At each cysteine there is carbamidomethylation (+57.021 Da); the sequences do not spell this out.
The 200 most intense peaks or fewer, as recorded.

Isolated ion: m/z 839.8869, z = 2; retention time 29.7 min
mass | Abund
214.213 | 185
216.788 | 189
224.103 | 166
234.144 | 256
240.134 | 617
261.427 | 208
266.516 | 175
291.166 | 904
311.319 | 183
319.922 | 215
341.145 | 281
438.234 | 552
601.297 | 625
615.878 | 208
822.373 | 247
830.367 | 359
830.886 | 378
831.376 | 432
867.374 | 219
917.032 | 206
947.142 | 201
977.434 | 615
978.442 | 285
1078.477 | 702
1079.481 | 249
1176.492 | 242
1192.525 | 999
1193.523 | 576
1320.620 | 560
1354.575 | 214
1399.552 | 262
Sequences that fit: {"ETQKNTFNDYFGSK": "very high"}
Modifications: none
Elemental formula: C74H107N19O26
Calculated mass: 1677.7635 Da
Bond coverage: 9 of 13
Protein match: ParB-like partition protein (Fjoh_0203, A5FNH8)
Position in protein: 257-270
Precursor neutral mass: 1677.759 Da
Order taken from the database: E1-Q3, N8-D9, S13-K14
Fragment ions: 234.144 (y2); 291.166 (y3); 341.145 (b3-H2O); 438.234 (y4); 601.297 (b5); 830.367 (y7); 830.886 (precursor-H2O 2+); 831.376 (precursor-NH3 2+); 977.434 (y8); 978.442 (y8 isotope); 1078.477 (b9); 1079.481 (b9 isotope); 1192.525 (y10); 1193.523 (y10 isotope); 1320.620 (y11)

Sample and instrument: Taxonomy: Flavobacterium johnsoniae UW101. Experimental condition: strain: UW101; extract: SDS-PAGE gel bands, trypsin digest. Enzyme: trypsin. Recorded on Orbitrap Fusion Lumos.